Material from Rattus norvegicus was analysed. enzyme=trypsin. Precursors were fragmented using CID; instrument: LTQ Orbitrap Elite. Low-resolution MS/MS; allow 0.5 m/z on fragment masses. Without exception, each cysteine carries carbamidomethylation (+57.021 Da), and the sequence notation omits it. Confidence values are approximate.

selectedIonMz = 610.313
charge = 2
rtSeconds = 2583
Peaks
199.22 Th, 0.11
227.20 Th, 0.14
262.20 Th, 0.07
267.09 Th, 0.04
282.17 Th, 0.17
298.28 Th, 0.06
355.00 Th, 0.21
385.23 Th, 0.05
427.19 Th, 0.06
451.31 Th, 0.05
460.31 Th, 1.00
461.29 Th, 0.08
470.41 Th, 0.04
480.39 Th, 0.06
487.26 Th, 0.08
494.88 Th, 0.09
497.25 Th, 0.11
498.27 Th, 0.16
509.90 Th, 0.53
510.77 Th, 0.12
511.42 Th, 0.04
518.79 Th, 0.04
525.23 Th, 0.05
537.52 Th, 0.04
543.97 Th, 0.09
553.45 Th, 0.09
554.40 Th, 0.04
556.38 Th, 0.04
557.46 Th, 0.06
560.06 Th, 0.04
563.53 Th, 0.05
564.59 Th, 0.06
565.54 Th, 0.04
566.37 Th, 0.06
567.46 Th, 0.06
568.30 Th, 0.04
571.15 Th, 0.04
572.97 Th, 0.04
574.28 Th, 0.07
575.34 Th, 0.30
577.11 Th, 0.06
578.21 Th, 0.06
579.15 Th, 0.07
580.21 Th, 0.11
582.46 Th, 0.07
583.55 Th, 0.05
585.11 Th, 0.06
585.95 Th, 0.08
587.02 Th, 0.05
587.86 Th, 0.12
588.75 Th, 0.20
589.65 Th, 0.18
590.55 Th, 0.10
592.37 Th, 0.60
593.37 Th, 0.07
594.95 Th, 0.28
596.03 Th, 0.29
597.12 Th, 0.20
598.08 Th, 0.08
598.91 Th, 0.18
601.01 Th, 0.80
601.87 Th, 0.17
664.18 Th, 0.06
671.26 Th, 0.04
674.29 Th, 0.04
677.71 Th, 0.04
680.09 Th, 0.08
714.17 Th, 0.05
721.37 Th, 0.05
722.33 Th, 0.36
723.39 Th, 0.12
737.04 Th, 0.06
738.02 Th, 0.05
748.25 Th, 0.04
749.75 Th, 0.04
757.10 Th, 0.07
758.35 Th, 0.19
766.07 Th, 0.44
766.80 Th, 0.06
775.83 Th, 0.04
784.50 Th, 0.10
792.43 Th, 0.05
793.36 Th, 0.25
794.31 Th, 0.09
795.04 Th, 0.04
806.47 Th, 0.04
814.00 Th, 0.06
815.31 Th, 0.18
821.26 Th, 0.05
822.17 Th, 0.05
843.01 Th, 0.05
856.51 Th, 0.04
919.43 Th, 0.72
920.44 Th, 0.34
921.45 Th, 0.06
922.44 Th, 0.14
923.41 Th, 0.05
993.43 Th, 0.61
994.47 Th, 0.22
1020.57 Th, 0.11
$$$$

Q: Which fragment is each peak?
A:
* 722.33 = y6
* 793.36 = y7
* 922.44 = y8
* 993.43 = y9
* 497.25 = y9++
* 227.20 = b2
* 298.28 = b3
* 427.19 = b4
* 498.27 = b5
* 199.22 = a2
* 601.01 = precursor-H2O++
* 723.39 = y6 isotope
* 794.31 = y7 isotope
* 923.41 = y8 isotope
* 994.47 = y9 isotope

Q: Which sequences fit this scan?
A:
1. ILAEAPDSFEK, probability 0.99

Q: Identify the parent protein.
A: Nuclear pore complex protein Nup88 (Nup88, O08658), residues 522 to 532.

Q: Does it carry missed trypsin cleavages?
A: Count: 0.

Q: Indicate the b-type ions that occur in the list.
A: b2, b3, b4 and b5.

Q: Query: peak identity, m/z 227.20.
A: What appears at m/z 227.20 is b2, namely the first 2 residues (IL), charge 1+.